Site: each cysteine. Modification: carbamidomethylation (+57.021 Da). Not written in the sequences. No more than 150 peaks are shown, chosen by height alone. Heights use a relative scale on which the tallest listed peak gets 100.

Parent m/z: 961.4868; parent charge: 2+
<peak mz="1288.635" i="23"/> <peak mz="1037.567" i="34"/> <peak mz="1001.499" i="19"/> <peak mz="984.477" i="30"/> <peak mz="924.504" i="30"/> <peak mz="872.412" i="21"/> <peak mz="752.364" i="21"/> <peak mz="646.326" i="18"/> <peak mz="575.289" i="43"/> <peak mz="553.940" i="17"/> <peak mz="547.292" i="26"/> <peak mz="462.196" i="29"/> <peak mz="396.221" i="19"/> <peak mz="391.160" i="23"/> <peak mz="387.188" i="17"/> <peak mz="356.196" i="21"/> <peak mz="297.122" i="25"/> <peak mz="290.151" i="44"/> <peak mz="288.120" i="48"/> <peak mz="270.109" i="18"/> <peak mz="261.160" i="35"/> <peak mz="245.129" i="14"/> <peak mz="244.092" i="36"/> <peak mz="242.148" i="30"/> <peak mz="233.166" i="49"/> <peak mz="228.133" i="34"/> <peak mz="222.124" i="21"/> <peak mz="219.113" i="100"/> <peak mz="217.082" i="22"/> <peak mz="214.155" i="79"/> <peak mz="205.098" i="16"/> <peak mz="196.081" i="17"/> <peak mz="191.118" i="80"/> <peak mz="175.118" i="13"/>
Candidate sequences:
* AFAGDIANQLATDAVQIFG (confidence 80%)
* other (confidence 20%)
Measured neutral mass: 1920.959 Da
Fragment annotation: 191.118 (a2) | 205.098 (y2-H2O) | 219.113 (b2) | 244.092 (internal AGD) | 270.109 (internal ATD-H2O) | 288.120 (internal ATD) | 290.151 (b3) | 356.196 (internal NQL) | 387.188 (internal TDAV) | 391.160 (internal FAGD) | 462.196 (b5) | 547.292 (a6) | 575.289 (b6) | 646.326 (b7) | 984.477 (b10-NH3) | 1001.499 (b10) | 1288.635 (b13)

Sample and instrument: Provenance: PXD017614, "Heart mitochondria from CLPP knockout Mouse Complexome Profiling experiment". Organism: Mus musculus. Sample details: material: heart mitochondria; extract: digitonin, BN-PAGE gel slices. The digesting enzyme was trypsin. Spectra from Q Exactive. Fragments with a clear isotope pattern were recalculated as singly charged ions.